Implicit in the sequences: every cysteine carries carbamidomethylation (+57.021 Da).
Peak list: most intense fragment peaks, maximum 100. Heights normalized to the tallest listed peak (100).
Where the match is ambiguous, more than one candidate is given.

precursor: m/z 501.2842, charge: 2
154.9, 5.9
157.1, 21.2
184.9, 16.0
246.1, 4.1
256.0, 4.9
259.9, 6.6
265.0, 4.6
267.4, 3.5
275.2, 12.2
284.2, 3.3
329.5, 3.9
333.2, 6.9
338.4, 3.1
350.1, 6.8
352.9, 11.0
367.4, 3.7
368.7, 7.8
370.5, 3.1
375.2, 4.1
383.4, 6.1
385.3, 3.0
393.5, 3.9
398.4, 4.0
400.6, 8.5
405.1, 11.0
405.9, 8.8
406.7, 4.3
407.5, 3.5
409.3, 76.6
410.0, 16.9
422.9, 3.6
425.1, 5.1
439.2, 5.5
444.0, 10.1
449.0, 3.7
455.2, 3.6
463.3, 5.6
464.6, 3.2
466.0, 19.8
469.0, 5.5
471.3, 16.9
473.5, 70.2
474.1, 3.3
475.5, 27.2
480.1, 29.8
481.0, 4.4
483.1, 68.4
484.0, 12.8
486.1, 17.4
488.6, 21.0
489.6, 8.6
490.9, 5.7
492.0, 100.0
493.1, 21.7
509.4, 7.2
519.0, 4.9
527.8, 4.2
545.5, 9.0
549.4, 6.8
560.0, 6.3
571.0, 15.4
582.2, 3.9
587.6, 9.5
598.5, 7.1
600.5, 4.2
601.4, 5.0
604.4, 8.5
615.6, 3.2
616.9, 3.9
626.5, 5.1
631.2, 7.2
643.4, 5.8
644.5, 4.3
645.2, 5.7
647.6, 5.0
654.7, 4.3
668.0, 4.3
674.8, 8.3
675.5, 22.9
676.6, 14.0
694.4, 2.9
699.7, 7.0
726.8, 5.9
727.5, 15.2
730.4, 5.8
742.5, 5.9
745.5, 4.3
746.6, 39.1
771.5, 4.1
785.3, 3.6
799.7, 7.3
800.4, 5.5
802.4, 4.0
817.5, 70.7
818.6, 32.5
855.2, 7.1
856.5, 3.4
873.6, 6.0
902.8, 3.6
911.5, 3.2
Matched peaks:
275.2	y2
475.5	y4
604.4	y5
675.5	y6
746.6	y7
817.5	y8
409.3	y8^2
466.0	y9^2
398.4	b5
598.5	b7
727.5	b8
509.4	b6-H2O
157.1	a2
492.0	parent-H2O^2
818.6	y8 13C
Top candidate: AIAAAEAEKK (99%)
Elemental formula: C43H76N12O15; Mass error: -1.5 ppm; Intensity explained: 39%; Cleavages seen: 8 of 9; Neutral mass: 1000.554 Da; Order not shown by the fragments: none

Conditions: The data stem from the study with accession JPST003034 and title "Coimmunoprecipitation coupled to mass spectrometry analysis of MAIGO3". Material from Arabidopsis thaliana was analysed. Enzymatic digestion was performed using trypsin. The instrument in this experiment was LTQ Orbitrap. Fragments were measured at unit resolution, so match them within 0.5 m/z.